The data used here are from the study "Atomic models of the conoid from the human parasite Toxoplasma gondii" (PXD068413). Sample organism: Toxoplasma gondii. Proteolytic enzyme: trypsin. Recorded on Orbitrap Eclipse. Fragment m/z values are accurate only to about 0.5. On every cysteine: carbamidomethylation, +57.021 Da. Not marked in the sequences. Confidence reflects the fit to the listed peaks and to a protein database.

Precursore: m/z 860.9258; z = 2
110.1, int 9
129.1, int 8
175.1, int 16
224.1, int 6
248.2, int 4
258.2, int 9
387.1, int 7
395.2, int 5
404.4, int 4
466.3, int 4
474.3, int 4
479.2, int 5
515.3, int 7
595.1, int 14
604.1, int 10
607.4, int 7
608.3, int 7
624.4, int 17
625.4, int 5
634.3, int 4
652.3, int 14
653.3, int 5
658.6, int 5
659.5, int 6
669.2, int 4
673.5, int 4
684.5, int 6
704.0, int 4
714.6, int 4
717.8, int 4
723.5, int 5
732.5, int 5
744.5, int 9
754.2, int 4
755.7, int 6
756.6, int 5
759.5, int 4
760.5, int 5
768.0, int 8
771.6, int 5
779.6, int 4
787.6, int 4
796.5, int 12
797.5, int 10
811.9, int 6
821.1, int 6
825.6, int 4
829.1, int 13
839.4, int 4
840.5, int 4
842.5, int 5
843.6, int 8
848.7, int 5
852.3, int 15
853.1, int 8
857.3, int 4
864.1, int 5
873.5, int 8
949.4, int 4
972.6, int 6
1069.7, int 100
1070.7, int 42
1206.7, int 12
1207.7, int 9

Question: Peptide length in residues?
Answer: A total of 15 residues.

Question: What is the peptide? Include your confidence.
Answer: WAEQHPVEAQAIADR - 99%

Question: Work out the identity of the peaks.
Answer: y10 at 1069.7; y10 M+1 at 1070.7; a5 at 624.4; y1 at 175.1; y11-H2O^2 at 595.1; b5 at 652.3; y11 at 1206.7; y11^2 at 604.1; imm. H at 110.1; b2 at 258.2; y7 at 744.5; y11 M+1 at 1207.7; y8 at 873.5; y14^2 at 768.0; b4 at 515.3; b3 at 387.1; y9 at 972.6; b5 M+1 at 653.3; y6 at 673.5; b5-H2O at 634.3; y4 at 474.3

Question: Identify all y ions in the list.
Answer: y1, y4, y6, y7, y8, y9, y10, y11 and y14.

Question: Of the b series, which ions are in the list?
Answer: b2, b3, b4 and b5.